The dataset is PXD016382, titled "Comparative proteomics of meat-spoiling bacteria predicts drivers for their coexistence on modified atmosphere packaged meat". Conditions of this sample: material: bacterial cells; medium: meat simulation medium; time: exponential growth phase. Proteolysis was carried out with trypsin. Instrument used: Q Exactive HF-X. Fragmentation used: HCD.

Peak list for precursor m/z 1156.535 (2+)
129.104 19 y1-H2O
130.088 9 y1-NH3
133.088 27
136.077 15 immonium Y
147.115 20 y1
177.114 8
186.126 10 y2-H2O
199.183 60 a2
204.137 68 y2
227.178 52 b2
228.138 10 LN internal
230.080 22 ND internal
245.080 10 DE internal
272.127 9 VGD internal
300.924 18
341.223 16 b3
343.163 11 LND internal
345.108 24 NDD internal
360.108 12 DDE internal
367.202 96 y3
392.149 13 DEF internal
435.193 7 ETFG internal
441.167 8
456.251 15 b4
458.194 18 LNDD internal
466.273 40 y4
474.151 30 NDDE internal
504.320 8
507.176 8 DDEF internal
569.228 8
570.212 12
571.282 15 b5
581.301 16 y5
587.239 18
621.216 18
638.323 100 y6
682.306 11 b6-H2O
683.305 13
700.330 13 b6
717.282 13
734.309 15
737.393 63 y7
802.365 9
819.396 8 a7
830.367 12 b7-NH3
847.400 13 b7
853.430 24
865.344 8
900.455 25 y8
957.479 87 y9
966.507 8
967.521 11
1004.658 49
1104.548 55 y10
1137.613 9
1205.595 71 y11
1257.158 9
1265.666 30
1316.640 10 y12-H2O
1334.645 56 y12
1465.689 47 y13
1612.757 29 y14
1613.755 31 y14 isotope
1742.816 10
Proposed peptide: ILNDDEFMETFGYVGDVYGK - very likely
Formula: C105H150N22O35S
Theoretical neutral mass: 2311.0355 Da
Matched intensity: 79%
Observed mass: 2311.055 Da
Order taken from the database: none